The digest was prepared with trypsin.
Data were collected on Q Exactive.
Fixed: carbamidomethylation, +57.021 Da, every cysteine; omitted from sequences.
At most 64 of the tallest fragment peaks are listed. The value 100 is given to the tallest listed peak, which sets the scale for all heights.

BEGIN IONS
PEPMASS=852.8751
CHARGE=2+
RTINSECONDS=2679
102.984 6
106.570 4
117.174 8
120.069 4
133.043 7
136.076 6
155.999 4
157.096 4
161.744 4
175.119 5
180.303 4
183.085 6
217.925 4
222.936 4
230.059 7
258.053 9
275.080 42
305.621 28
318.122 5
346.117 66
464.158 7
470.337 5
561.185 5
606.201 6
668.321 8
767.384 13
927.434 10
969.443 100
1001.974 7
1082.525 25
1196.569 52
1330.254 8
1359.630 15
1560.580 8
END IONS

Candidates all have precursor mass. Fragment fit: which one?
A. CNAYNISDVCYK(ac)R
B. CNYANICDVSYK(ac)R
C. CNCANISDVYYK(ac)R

Candidate A: CNAYNISDVCYK(ac)R.

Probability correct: 0.99
Ions assigned:
  969.443 y7+
  346.117 b3+
  1196.569 y9+
  275.080 b2+
  1082.525 y8+
  1359.630 y10+
  767.384 y5+
  258.053 b2-NH3+
  668.321 y4+
  133.043 a1+
  136.076 Imm-Y
  606.201 b5-NH3+
  175.119 y1+
  318.122 a3+